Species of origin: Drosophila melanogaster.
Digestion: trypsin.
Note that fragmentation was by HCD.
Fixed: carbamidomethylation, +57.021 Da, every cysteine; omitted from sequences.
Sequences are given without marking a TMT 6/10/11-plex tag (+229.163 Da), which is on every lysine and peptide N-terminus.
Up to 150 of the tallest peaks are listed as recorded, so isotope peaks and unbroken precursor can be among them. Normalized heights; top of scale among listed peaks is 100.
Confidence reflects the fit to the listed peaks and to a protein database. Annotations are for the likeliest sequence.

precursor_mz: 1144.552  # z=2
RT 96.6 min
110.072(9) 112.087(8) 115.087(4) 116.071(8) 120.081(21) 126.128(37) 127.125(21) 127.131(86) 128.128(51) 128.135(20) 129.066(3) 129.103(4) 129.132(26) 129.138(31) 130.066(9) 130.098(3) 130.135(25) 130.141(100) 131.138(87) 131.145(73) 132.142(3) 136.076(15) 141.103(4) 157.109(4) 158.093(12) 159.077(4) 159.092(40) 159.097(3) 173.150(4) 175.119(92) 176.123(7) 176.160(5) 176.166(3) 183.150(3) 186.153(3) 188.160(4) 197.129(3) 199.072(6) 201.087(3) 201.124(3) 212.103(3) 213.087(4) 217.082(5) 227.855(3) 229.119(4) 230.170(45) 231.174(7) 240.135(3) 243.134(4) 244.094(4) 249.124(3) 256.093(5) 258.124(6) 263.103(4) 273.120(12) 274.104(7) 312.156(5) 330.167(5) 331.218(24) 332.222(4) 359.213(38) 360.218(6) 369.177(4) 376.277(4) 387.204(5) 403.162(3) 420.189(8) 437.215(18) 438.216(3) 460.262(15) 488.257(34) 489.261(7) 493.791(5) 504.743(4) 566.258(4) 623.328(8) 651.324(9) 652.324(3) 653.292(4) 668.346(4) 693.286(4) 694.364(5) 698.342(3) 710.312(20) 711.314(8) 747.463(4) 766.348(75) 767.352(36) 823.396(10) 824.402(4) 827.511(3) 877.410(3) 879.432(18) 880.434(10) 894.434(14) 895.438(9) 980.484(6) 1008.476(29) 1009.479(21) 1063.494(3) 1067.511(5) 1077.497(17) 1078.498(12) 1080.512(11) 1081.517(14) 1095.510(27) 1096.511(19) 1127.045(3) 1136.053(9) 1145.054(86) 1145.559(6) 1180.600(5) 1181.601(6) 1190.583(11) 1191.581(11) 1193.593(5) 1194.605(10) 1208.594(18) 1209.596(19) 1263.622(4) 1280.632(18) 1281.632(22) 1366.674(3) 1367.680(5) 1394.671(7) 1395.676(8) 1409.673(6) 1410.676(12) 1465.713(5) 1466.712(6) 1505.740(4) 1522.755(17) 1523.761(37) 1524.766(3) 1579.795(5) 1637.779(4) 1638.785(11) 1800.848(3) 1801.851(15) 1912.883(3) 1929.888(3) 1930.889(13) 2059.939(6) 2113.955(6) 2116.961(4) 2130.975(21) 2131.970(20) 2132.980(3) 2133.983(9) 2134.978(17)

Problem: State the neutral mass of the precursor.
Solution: The calculation (m/z − 1.00728) × 2 returns 2287.089 Da.

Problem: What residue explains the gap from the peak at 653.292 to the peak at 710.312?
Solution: Gap of 57.020 observed, consistent with residue mass 57.021 for glycine (G).

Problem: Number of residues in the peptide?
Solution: It has 17 residues.

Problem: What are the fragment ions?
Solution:
175.12	y1 +R
437.22	y3 +FD
566.26	y4 +E
653.29	y5 +S
710.31	y6 +G
823.40	y7 +I
894.43	y8 +A
1080.51	y9 +W
1193.59	y10 +L
1280.63	y11 +S
1409.67	y12 +E
1522.76	y13 +L
1637.78	y14 +D
1800.85	y15 +Y
1929.89	y16 +E
359.21	b1 +E
488.26	b2 +E
651.32	b3 +Y
766.35	b4 +D
879.43	b5 +L
1008.48	b6 +E
1095.51	b7 +S
1208.59	b8 +L
1394.67	b9 +W
1465.71	b10 +A
157.11	y1-H2O
158.09	y1-NH3
273.12	y2-NH3
420.19	y3-NH3
693.29	y6-NH3
877.41	y8-NH3
1063.49	y9-NH3
1505.74	y13-NH3
1077.50	b7-H2O
1190.58	b8-H2O
331.22	a1
460.26	a2
623.33	a3
980.48	a6
1067.51	a7
1180.60	a8
1366.67	a9
199.07	int ES-H2O
201.12	int SL
217.08	int ES
229.12	int DL
243.13	int LE
256.09	int GSE-H2O
258.12	int WA
263.10	int FD
274.10	int GSE
312.16	int LES-H2O
330.17	int LES
387.20	int SLW
112.09	immonium R-NH3
120.08	immonium F
136.08	immonium Y
159.09	immonium W
230.17	cleaved tag
126.13	tag reporter
127.13	tag reporter
127.13	tag reporter
128.13	tag reporter
128.14	tag reporter
129.13	tag reporter
129.14	tag reporter
130.14	tag reporter
130.14	tag reporter
131.14	tag reporter
131.15	tag reporter
132.14	tag reporter 13C
159.10	y1-NH3 13C
176.12	y1 13C
231.17	cleaved tag 13C
332.22	a1 13C
360.22	b1 13C
438.22	y3 13C
489.26	b2 13C
652.32	b3 13C
711.31	y6 13C
767.35	b4 13C
824.40	y7 13C
880.43	b5 13C
895.44	y8 13C
1009.48	b6 13C
1078.50	b7-H2O 13C
1081.52	y9 13C
1096.51	b7 13C
1181.60	a8 13C
1191.58	b8-H2O 13C
1209.60	b8 13C
1281.63	y11 13C
1395.68	b9 13C
1466.71	b10 13C

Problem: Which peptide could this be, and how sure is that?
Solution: EEYDLESLWAIGSEFDR (0.99)

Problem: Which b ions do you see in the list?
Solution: b1, b2, b3, b4, b5, b6, b7, b8, b9 and b10.

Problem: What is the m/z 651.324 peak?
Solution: The peak at m/z 651.324 belongs to b3, i.e. the first 3 residues (EEY), charge 1+.